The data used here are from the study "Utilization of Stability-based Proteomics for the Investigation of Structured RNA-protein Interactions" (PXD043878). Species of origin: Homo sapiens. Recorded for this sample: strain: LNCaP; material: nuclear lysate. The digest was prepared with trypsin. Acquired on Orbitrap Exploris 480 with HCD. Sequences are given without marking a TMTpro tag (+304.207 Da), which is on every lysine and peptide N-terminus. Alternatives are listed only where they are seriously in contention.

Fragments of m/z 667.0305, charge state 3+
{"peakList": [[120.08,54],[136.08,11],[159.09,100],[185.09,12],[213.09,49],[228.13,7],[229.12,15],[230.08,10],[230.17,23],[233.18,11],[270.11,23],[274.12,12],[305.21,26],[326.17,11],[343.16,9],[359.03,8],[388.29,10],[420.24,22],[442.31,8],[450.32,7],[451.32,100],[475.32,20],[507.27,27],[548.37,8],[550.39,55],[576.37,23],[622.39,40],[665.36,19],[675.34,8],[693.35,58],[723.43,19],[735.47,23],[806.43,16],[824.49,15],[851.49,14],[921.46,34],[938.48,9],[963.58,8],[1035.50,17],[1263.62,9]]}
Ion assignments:
159.09 → Imm-W
228.13 → int(NI)
229.12 → int(LD)
230.08 → int(DN)
274.12 → int(SW)
305.21 → intact tag
343.16 → int(LDN)
420.24 → b1
451.32 → y1
507.27 → b2
550.39 → y2
665.36 → a3
675.34 → b3-H2O
693.35 → b3
806.43 → b4
851.49 → y4
921.46 → b5
1035.50 → b6
1263.62 → b8
Candidates:
- DSWLDNIDWVK	very strong
Modifications: only the fixed ones; Elemental formula: C80[13C]14H141N17[15N]4O26; Calculated monoisotopic mass: 1998.0708 Da; Precursor mass error: -0.6 ppm; Explained intensity: 59%; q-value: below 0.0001; Neutral mass: 1998.070 Da; Order not fixed by the main ion series: none